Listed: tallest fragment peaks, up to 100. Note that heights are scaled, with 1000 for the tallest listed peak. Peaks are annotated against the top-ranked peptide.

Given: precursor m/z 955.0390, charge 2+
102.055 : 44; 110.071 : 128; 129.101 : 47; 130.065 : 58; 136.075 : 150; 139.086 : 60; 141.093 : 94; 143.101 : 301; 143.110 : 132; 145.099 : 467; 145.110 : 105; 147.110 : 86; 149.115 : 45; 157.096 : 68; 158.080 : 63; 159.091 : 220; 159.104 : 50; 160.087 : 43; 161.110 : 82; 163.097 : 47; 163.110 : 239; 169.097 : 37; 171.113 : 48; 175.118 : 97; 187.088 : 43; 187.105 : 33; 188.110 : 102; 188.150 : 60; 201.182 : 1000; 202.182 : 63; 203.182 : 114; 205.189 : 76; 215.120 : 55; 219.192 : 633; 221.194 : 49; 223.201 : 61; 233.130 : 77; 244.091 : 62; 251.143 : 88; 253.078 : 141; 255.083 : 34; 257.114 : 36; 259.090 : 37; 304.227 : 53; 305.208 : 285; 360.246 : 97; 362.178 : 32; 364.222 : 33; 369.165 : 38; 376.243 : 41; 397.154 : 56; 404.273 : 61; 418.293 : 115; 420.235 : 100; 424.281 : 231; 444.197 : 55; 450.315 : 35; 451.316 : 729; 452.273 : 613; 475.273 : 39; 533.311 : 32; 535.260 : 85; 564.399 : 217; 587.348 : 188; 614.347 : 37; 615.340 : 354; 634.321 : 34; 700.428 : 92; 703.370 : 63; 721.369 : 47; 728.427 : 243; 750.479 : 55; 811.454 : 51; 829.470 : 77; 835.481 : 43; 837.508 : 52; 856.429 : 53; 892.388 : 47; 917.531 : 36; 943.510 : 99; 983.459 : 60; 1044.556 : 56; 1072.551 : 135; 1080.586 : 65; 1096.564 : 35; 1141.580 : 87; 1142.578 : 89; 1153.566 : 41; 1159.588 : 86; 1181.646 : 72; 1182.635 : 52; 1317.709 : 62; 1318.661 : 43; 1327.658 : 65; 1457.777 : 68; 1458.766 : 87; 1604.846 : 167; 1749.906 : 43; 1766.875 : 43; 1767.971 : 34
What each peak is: 451.32 = y1, 452.27 = b1, 615.34 = b2, 305.21 = cleaved tag, 728.43 = b3, 424.28 = a1, 159.09 = Imm-W, 564.40 = y2, 587.35 = a2, 136.08 = Imm-Y, 1072.55 = b6, 943.51 = b5, 700.43 = a3, 1142.58 = b7-NH3, 1141.58 = b7-H2O, 1458.77 = b9, 1159.59 = b7, 829.47 = b4, 1181.65 = y7, 1457.78 = y9, 1080.59 = y6, 1327.66 = b8-H2O, 1044.56 = a6, 750.48 = y3, 837.51 = y4, 811.45 = b4-H2O, 102.06 = Imm-E, 475.27 = y5-NH3(2+)
Plausible peptides:
1) [iTRAQ8plex]-FYLTNESWIK[iTRAQ8plex] - 0.99
Chemical formula: C77[13C]14H137N19[15N]2O23; Precursor mass error: +1.5 ppm; Cleavages seen: 9 of 9; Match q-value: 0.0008; Species: Penaeus vannamei; Residues whose order the peaks leave open: none

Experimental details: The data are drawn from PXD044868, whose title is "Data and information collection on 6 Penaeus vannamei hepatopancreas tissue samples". The analysed material came from Penaeus vannamei. Conditions of this sample: material: hepatopancreas; treatment: white spot syndrome virus infection; time: 12 h post infection. Proteolysis was carried out with trypsin. Mass spectrometer: Q Exactive HF.